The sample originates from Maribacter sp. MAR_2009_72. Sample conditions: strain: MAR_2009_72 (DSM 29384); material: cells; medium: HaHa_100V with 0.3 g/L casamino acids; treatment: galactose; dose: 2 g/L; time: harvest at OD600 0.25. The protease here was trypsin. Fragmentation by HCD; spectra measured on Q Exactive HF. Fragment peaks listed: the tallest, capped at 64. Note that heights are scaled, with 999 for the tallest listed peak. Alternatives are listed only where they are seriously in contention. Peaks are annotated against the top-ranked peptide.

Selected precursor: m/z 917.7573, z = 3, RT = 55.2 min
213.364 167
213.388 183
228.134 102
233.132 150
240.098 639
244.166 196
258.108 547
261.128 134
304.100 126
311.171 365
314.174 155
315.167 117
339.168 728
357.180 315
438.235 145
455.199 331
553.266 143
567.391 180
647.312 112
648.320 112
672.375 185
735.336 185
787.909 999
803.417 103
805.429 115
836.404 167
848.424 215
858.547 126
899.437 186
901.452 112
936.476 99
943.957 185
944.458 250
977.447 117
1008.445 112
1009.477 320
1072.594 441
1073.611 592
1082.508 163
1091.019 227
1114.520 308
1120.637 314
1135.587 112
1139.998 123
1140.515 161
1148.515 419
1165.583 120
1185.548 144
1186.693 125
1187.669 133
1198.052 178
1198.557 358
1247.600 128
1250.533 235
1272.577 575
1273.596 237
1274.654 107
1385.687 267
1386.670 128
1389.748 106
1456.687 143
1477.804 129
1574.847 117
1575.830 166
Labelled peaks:
735.336  y6
848.424  y7
977.447  y8
1114.520  y9
1185.548  y10
1272.577  y11
1385.687  y12
1456.687  y13
836.404  y15++
943.957  y17++
1009.477  y18++
1091.019  y19++
1148.515  y20++
1198.052  y21++
1247.600  y22++
258.108  b2
357.180  b3
1082.508  y19-NH3++
1139.998  y20-NH3++
240.098  b2-H2O
339.168  b3-H2O
438.235  b4-H2O
553.266  b5-H2O
228.134  int(QV)
314.174  int(VVD)
944.458  y17++ isotope
1198.557  y21++ isotope
First choice: EQVVDYMTNNTALSAHEINTETDR (very strong, 99%)
Modified residues: none | Molecular formula: C113H179N33O45S | Calculated monoisotopic mass: 2750.2454 Da | Mass error: +1.7 ppm | Share of listed intensity explained: 49% | Cleavages seen: 15 of 23 | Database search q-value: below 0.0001 | Precursor neutral mass: 2750.250 Da | Residues the ladder does not order: E1-Q2, T8-N9, N10-T11, N19-R24